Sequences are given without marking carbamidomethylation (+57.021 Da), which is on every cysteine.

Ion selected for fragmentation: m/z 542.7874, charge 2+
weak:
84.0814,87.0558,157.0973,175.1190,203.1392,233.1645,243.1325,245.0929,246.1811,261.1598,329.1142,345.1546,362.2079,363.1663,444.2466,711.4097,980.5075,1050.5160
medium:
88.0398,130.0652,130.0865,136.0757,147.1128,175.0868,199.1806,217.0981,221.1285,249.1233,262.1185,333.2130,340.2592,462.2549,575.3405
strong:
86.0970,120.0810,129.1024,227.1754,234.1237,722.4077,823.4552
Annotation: 84.08 = Imm-K-NH3; 86.10 = Imm-L/I; 87.06 = a1; 120.08 = Imm-F; 129.10 = y1-H2O; 130.09 = y1-NH3; 147.11 = y1; 221.13 = FT-CO internal; 233.16 = FL-CO internal; 234.12 = a2; 243.13 = LE internal; 245.09 = b2-NH3; 246.18 = y2; 249.12 = FT internal; 261.16 = FL internal; 262.12 = b2; 333.21 = y3; 345.15 = b3-H2O; 362.21 = TFL internal; 363.17 = b3; 444.25 = y4-H2O; 462.25 = y4; 575.34 = y5; 722.41 = y6; 823.46 = y7
Peptide call: NFTFLESVK
Confidence in the match: confident
Next best: none close
Precursor mass error: +0.2 ppm; Share of listed intensity explained: 71%; Backbone bonds with an ion: 7 of 8; From protein: Citrate/oxoglutarate carrier protein (YHM2, Q04013)

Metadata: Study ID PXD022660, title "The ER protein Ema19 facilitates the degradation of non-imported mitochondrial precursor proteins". Species in the dataset: Chlamydomonas reinhardtii and Saccharomyces cerevisiae. The sample: material: cell lysate; medium: full medium with 2% glucose; extract: GFP-Trap co-immunoprecipitation, on-bead tryptic digest. Proteolysis: trypsin. Instrument: Q Exactive HF. The peak lists were processed by MaxQuant, which moves fragments of known charge to their 1+ m/z.